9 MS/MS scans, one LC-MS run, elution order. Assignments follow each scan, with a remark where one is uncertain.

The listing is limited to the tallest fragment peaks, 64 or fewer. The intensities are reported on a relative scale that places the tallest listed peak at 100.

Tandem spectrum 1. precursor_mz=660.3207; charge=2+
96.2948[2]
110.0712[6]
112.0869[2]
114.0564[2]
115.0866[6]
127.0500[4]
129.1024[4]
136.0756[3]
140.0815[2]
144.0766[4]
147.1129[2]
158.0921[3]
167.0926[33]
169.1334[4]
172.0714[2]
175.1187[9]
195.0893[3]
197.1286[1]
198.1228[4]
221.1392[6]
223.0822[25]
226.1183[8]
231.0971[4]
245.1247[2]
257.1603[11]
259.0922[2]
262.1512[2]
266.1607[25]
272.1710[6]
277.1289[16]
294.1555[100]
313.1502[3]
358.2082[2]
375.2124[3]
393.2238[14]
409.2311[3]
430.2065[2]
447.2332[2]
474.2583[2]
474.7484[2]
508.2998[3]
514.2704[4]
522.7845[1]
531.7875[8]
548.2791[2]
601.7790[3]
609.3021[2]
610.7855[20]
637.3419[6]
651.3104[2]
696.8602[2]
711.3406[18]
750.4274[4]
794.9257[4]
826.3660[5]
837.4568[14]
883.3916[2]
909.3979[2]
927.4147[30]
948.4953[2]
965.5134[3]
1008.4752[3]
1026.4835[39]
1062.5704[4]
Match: VH(+57.02)VTDYTNASR
Confidence: highly likely
Calculated mass: 1318.6266 Da
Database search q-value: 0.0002
Fragment matches:
- imm H, 110.0712
- imm R-NH3, 112.0869
- imm Y, 136.0756
- y1-NH3, 158.0921
- y1, 175.1187
- y2-NH3, 245.1247
- y2, 262.1512
- a2, 266.1607
- b2, 294.1555
- b3-H2O, 375.2124
- b3, 393.2238
- y4-NH3, 430.2065
- y4, 447.2332
- y5, 548.2791
- y10-H2O++, 601.7790
- b5, 609.3021
- y10++, 610.7855
- precursor-H2O++, 651.3104
- y6, 711.3406
- y7, 826.3660
- y8-H2O, 909.3979
- y8, 927.4147
- y9-H2O, 1008.4752
- y9, 1026.4835

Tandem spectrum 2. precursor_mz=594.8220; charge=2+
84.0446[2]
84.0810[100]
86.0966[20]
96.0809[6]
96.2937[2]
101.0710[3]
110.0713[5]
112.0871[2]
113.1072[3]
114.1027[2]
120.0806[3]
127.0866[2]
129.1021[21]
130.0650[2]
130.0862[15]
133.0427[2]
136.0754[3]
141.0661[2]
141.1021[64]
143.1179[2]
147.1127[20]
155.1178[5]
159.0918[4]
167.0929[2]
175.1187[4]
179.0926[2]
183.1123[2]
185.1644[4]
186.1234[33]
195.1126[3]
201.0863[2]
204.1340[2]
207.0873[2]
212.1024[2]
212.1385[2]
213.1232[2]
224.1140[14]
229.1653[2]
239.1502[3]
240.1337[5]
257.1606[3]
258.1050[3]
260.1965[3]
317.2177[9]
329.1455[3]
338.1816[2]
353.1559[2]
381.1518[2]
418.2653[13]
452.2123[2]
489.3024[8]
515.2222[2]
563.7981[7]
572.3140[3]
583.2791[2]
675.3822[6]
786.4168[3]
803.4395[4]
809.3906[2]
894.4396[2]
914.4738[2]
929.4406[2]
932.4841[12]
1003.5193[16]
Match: (+57.02)-KAEQWATGLK
Confidence: highly likely
Calculated mass: 1187.6299 Da
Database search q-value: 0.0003
Fragment matches:
- imm E-H2O, 84.0446
- imm K-NH3, 84.0810
- imm L/I, 86.0966
- imm Q, 101.0710
- y1-H2O, 129.1021
- y1-NH3, 130.0862
- y1, 147.1127
- imm W, 159.0918
- b1, 186.1234
- a2, 229.1653
- b2-H2O, 239.1502
- b2-NH3, 240.1337
- b2, 257.1606
- y2, 260.1965
- y3, 317.2177
- internal-AEQ, 329.1455
- y4, 418.2653
- y5, 489.3024
- internal-AEQW, 515.2222
- y6, 675.3822
- y7-NH3, 786.4168
- y7, 803.4395
- y8-H2O, 914.4738
- b8, 929.4406
- y8, 932.4841
- y9, 1003.5193

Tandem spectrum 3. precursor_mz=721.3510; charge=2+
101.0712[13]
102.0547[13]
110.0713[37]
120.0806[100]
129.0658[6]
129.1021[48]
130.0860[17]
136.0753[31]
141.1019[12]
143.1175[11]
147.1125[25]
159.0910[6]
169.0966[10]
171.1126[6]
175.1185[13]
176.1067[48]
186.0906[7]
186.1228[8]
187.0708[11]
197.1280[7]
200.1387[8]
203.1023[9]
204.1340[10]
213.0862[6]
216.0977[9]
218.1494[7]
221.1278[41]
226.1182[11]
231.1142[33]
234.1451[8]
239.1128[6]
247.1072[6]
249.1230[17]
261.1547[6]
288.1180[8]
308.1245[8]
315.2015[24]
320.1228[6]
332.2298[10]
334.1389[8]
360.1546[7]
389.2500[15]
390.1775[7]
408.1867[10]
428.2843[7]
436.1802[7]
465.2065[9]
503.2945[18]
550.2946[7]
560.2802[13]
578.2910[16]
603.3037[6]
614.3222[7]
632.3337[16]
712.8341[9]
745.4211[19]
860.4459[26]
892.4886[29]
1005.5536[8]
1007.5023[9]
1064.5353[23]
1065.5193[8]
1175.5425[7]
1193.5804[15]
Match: FTEGFDIENGK(+57.02)K
Confidence: more likely than not
Fragment matches:
- imm E, 102.0547
- imm F, 120.0806
- y1-H2O, 129.1021
- y1-NH3, 130.0860
- y1, 147.1125
- internal-EG, 187.0708
- a2, 221.1278
- b2-H2O, 231.1142
- b2, 249.1230
- internal-TEG, 288.1180
- y2-NH3, 315.2015
- internal-GFD, 320.1228
- y2, 332.2298
- internal-EGF, 334.1389
- b3-H2O, 360.1546
- y3, 389.2500
- y4, 503.2945
- y5-H2O, 614.3222
- y5, 632.3337
- precursor-NH3++, 712.8341
- y6, 745.4211
- y7, 860.4459
- y8, 1007.5023
- y9, 1064.5353
- y10, 1193.5804

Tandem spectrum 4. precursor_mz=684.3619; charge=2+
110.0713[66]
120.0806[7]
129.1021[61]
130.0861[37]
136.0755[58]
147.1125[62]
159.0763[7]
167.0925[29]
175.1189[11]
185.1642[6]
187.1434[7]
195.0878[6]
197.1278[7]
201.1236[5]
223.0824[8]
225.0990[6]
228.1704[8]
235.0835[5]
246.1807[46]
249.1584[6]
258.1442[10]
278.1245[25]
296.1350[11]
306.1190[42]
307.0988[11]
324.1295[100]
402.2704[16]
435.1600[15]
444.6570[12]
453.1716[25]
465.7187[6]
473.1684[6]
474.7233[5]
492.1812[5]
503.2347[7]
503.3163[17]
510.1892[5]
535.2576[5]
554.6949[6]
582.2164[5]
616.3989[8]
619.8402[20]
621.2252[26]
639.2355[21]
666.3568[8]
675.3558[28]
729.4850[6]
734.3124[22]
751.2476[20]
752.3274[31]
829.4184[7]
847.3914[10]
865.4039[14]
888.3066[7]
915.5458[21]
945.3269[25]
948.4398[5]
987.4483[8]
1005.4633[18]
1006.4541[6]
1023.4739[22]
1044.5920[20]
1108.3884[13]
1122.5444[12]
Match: EH(+57.02)EGEIITGVVK
Confidence: more likely than not
Competing matches: (+57.02)-EHEGEIITGVVK - less likely
These differ only in where the modification sits.
Fragment matches under the best match:
- imm H, 110.0713
- y1-H2O, 129.1021
- y1-NH3, 130.0861
- y1, 147.1125
- internal-TG, 159.0763
- y2-H2O, 228.1704
- y2, 246.1807
- internal-TGV, 258.1442
- a2, 296.1350
- b2-H2O, 306.1190
- b2, 324.1295
- y4, 402.2704
- b3-H2O, 435.1600
- b3, 453.1716
- b8-H2O++, 474.7233
- b4-H2O, 492.1812
- b9-H2O++, 503.2347
- y5, 503.3163
- b4, 510.1892
- y6, 616.3989
- y11++, 619.8402
- b5-H2O, 621.2252
- b5, 639.2355
- precursor-H2O++, 675.3558
- y7, 729.4850
- b6-H2O, 734.3124
- b7-H2O, 847.3914
- b7, 865.4039
- y9, 915.5458
- b8-H2O, 948.4398
- b9-H2O, 1005.4633
- b9, 1023.4739
- y10, 1044.5920
- b10, 1122.5444

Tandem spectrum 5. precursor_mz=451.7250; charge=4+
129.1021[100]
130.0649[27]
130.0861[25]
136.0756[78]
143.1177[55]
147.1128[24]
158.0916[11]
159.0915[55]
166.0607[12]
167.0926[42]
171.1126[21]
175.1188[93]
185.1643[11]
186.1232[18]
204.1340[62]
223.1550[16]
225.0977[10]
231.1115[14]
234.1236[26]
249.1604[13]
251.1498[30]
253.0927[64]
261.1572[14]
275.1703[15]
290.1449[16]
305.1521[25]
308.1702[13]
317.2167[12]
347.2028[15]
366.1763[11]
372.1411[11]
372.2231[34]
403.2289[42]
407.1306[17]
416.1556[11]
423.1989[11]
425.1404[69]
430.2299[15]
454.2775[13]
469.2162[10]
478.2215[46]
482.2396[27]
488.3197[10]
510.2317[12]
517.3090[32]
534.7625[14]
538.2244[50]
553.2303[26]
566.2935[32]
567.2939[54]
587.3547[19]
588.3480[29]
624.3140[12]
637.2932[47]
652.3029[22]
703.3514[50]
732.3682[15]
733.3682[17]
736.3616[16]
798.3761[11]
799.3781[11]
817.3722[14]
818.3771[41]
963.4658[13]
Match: (+57.02)-DDHLVVLHDHYLDR
Confidence: about even
Competing matches: DDH(+57.02)LVVLHDHYLDR - less likely
These differ only in where the modification sits.
Fragment matches under the best match:
- imm Y, 136.0756
- y1-NH3, 158.0916
- y1, 175.1188
- y2, 290.1449
- internal-DHL, 366.1763
- y3, 403.2289
- b3-H2O, 407.1306
- internal-DHY, 416.1556
- b3, 425.1404
- y7-H2O++, 469.2162
- y7++, 478.2215
- a4, 510.2317
- y8++, 534.7625
- b4, 538.2244
- y4, 566.2935
- b5, 637.2932
- y5, 703.3514
- b6, 736.3616
- y6, 818.3771

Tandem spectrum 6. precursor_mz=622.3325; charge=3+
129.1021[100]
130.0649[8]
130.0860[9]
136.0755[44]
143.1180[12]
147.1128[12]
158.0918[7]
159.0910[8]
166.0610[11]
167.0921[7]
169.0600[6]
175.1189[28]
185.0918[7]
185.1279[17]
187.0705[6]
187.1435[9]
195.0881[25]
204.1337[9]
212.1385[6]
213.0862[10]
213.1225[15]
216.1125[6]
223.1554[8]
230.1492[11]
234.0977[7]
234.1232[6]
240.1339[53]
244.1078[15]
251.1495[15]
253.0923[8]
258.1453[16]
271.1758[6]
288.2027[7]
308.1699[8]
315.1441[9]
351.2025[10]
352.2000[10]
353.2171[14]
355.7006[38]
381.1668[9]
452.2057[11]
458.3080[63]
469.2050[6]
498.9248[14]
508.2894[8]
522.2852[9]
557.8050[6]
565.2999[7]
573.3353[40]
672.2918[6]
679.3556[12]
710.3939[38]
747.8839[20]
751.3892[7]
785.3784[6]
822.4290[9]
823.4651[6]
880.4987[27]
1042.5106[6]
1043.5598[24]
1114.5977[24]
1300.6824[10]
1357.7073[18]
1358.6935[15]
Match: (+57.02)-VTIHGWAYGIHDGLLR
Confidence: more likely than not
Fragment matches:
- a1, 129.1021
- imm Y, 136.0755
- y1-NH3, 158.0918
- imm W, 159.0910
- internal-HG-CO, 167.0921
- y1, 175.1189
- internal-HG, 195.0881
- internal-GW-CO, 216.1125
- internal-IH-CO, 223.1554
- a2, 230.1492
- b2-H2O, 240.1339
- internal-GW, 244.1078
- internal-IH, 251.1495
- internal-HD, 253.0923
- b2, 258.1453
- y2-NH3, 271.1758
- y2, 288.2027
- internal-IHG, 308.1699
- internal-GWA, 315.1441
- internal-TIH, 352.2000
- b3-H2O, 353.2171
- y6++, 355.7006
- internal-HGW, 381.1668
- internal-HGWA, 452.2057
- y4, 458.3080
- y13+++, 498.9248
- b4, 508.2894
- y9++, 522.2852
- y10++, 557.8050
- y5, 573.3353
- y12++, 679.3556
- y6, 710.3939
- y13++, 747.8839
- b6, 751.3892
- b7, 822.4290
- y8, 880.4987
- b9, 1042.5106
- y9, 1043.5598
- y10, 1114.5977
- y11, 1300.6824
- y12, 1357.7073

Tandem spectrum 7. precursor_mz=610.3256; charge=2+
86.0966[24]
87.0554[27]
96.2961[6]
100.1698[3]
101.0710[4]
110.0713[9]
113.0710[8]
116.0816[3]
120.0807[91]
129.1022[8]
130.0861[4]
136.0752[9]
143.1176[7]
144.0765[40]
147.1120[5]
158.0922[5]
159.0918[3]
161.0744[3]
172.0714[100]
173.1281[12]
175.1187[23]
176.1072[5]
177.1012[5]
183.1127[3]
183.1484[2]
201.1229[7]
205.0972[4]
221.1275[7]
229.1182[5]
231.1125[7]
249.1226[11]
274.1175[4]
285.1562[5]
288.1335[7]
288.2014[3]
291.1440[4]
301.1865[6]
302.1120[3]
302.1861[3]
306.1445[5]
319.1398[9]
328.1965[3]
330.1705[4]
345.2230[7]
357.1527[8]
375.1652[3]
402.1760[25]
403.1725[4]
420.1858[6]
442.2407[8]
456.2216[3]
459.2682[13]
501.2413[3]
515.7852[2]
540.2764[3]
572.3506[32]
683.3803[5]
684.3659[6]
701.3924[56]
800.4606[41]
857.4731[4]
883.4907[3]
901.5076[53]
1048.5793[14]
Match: (+57.02)-GGFTVELNGIR
Confidence: more likely than not
Fragment matches:
- imm L/I, 86.0966
- a1, 87.0554
- imm F, 120.0807
- a2, 144.0765
- y1-NH3, 158.0922
- b2, 172.0714
- internal-TV-CO, 173.1281
- y1, 175.1187
- internal-GF-CO, 177.1012
- internal-TV-H2O, 183.1127
- internal-TV, 201.1229
- internal-GF, 205.0972
- internal-FT-CO, 221.1275
- internal-VE, 229.1182
- internal-FT-H2O, 231.1125
- internal-FT, 249.1226
- internal-LNG, 285.1562
- internal-GFT-H2O, 288.1335
- y2, 288.2014
- a3, 291.1440
- internal-GFT, 306.1445
- b3, 319.1398
- y3-NH3, 328.1965
- y3, 345.2230
- b4-H2O, 402.1760
- b4, 420.1858
- y4-NH3, 442.2407
- y4, 459.2682
- b5-H2O, 501.2413
- y9-H2O++, 515.7852
- y5, 572.3506
- y6-H2O, 683.3803
- y6-NH3, 684.3659
- y6, 701.3924
- y7, 800.4606
- y8-H2O, 883.4907
- y8, 901.5076
- y9, 1048.5793

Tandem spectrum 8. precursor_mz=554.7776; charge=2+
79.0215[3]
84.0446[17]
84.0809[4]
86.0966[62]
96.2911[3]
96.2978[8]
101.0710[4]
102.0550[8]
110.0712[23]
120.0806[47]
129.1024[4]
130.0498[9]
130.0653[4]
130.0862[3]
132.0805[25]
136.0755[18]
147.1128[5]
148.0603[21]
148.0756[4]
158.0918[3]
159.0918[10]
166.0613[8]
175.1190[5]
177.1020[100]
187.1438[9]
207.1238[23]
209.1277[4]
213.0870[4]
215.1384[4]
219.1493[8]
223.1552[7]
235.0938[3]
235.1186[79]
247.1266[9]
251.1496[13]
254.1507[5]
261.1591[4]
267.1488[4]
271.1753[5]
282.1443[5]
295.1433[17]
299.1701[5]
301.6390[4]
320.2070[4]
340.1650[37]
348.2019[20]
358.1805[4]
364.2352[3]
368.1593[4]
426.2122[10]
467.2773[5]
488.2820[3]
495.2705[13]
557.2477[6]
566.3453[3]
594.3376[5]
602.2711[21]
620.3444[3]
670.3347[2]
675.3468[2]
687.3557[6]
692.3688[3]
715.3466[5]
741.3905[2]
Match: (+57.02)-FYPHIFVE
Confidence: about even
Fragment matches:
- imm E-H2O, 84.0446
- imm L/I, 86.0966
- imm E, 102.0550
- imm H, 110.0712
- imm F, 120.0806
- y1-H2O, 130.0498
- imm Y, 136.0755
- y1, 148.0603
- a1, 177.1020
- internal-PH-CO, 207.1238
- internal-HI-CO, 223.1552
- internal-PH, 235.1186
- y2, 247.1266
- internal-HI, 251.1496
- internal-IF, 261.1591
- b4++, 301.6390
- a2, 340.1650
- internal-PHI, 348.2019
- b5++, 358.1805
- b2, 368.1593
- internal-PHIF, 495.2705
- internal-PHIFV, 594.3376
- b4, 602.2711
- y6, 741.3905

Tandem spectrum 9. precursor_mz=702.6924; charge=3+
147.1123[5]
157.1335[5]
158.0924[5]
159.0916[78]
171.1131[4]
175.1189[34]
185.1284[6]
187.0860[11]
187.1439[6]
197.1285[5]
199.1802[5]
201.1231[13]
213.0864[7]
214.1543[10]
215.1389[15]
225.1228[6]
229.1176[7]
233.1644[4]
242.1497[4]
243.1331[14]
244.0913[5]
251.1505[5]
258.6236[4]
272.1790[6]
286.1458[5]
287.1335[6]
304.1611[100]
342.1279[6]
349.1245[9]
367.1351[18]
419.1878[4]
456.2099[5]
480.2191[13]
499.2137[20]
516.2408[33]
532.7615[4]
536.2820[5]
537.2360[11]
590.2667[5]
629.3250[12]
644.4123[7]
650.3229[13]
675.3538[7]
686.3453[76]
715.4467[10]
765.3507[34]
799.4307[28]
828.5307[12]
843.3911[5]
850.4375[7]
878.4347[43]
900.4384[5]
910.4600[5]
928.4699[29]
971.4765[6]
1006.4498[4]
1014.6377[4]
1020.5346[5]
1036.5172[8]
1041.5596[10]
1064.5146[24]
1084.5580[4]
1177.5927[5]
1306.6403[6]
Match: NDHLGIDLWIELGLPDER via the M+1 peak
Confidence: almost certain
Calculated mass: 2104.0589 Da
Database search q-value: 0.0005
Fragment matches:
- y1-NH3, 158.0924
- imm W, 159.0916
- internal-LG, 171.1131
- y1, 175.1189
- internal-ID-CO, 201.1231
- internal-PD, 213.0864
- internal-IE-CO, 215.1389
- internal-IE-H2O, 225.1228
- internal-ID, 229.1176
- internal-IE, 243.1331
- internal-HL, 251.1505
- y4++, 258.6236
- y2-NH3, 287.1335
- y2, 304.1611
- internal-PDE, 342.1279
- b3-H2O, 349.1245
- b3, 367.1351
- y3, 419.1878
- b4, 480.2191
- y4-NH3, 499.2137
- y4, 516.2408
- b9++, 532.7615
- b5, 537.2360
- y5, 629.3250
- b6, 650.3229
- y6, 686.3453
- b7, 765.3507
- y7, 799.4307
- a8, 850.4375
- b8, 878.4347
- y8-H2O, 910.4600
- y8, 928.4699
- a9, 1036.5172
- y9, 1041.5596
- b9, 1064.5146
- b10, 1177.5927
- b11, 1306.6403

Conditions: This sample is of Escherichia coli origin. The proteins had been digested by trypsin. Instrument = Q Exactive; fragmentation = HCD.